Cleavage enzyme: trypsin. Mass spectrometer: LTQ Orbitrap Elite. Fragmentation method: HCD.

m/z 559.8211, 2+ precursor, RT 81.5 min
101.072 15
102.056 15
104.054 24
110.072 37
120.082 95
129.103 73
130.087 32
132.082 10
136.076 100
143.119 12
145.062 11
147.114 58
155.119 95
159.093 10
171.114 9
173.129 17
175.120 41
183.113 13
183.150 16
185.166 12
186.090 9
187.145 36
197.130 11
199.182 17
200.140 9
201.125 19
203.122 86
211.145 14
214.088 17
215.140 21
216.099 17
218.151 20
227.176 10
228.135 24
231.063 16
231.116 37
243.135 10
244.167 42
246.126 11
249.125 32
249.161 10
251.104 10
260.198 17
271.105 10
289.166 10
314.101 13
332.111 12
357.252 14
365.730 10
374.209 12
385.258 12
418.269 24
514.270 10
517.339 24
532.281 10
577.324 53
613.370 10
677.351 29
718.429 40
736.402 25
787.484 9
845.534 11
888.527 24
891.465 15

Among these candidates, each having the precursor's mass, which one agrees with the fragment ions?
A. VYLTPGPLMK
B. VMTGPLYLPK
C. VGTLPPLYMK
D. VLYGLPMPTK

Answer: B, VMTGPLYLPK. Matched ions (b and y): 1 for A, 6 for B, 1 for C and 1 for D.

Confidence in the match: very high, 99%
Ions assigned: 104.054 [M immonium] | 129.103 [y1-H2O] | 130.087 [y1-NH3] | 136.076 [Y immonium] | 147.114 [y1] | 203.122 [a2] | 231.116 [b2] | 244.167 [y2] | 357.252 [y3] | 365.730 [y6(2+)] | 374.209 [int PLY] | 888.527 [y8]